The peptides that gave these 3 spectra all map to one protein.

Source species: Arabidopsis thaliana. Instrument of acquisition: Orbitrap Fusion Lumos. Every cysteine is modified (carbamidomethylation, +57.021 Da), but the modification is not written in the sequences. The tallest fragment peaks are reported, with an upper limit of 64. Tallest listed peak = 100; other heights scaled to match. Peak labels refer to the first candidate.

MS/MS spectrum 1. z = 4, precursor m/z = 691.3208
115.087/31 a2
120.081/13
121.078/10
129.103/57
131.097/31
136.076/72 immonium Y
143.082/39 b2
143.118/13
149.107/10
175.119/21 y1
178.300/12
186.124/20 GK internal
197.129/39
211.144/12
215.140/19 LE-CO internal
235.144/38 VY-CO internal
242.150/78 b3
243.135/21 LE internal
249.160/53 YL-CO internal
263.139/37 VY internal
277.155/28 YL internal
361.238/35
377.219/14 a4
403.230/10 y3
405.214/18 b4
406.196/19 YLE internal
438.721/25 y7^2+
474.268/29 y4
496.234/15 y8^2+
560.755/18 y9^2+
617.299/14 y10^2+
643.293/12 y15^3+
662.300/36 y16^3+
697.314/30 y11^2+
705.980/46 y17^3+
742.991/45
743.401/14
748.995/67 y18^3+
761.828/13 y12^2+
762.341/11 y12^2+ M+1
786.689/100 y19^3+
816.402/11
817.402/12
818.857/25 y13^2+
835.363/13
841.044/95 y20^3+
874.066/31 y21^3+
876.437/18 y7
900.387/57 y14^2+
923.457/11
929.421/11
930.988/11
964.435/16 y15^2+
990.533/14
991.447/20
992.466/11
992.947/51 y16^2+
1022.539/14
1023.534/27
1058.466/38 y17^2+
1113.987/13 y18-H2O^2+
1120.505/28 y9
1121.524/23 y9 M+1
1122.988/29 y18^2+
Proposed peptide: AAVYLEMGKYNECIEDCNKAVER (0.99)

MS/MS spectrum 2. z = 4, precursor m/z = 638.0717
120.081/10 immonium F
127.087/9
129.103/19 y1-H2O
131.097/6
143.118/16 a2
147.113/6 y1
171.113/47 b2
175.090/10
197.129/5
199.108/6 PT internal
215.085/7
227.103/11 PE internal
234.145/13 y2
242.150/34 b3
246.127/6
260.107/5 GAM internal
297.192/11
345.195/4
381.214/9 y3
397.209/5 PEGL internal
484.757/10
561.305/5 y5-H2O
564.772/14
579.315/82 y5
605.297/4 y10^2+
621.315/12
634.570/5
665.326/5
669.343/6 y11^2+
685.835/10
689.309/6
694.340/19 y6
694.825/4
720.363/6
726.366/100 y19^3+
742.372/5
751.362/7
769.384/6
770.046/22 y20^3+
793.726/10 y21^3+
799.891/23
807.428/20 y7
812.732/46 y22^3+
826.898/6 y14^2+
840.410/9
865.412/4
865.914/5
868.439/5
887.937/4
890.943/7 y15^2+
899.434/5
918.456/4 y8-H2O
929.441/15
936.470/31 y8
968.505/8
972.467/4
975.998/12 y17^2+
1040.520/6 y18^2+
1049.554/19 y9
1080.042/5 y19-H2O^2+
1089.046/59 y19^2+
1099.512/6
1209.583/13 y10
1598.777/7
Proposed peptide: LGAMPEGLKDAEKCIELDPTFSK (0.99)

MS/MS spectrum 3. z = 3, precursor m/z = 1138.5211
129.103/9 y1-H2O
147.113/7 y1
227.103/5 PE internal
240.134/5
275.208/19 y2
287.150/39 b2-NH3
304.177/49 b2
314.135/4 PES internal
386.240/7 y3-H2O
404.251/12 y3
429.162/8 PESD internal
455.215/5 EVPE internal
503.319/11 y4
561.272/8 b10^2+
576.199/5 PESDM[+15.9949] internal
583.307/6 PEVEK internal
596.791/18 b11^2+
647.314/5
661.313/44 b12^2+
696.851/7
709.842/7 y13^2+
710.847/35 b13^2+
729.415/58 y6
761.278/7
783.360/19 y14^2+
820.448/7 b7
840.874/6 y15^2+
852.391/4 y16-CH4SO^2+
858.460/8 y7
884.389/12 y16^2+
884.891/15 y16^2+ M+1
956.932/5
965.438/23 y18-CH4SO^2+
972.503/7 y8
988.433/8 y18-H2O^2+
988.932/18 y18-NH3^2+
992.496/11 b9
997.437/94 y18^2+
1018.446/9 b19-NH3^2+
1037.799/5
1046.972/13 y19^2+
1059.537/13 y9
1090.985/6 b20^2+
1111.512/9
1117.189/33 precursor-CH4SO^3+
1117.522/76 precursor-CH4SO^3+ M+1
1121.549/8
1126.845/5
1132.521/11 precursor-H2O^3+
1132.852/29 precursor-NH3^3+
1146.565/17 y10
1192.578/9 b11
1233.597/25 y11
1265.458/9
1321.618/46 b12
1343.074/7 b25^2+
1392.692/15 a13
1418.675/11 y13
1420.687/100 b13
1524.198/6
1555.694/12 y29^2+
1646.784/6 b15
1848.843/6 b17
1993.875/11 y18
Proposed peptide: FRPPPPQGDEAEVPESDM[+15.9949]GQSSSNEPEVEKK (0.99)

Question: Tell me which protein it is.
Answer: Hsp70-Hsp90 organizing protein 1 (HOP1, Q9LNB6).

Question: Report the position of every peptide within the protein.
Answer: FRPPPPQGDEAEVPESDMGQSSSNEPEVEKK (190-220), AAVYLEMGKYNECIEDCNKAVER (285-307), LGAMPEGLKDAEKCIELDPTFSK (430-452).

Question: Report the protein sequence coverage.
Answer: 13% of the protein: 77 of 572 residues.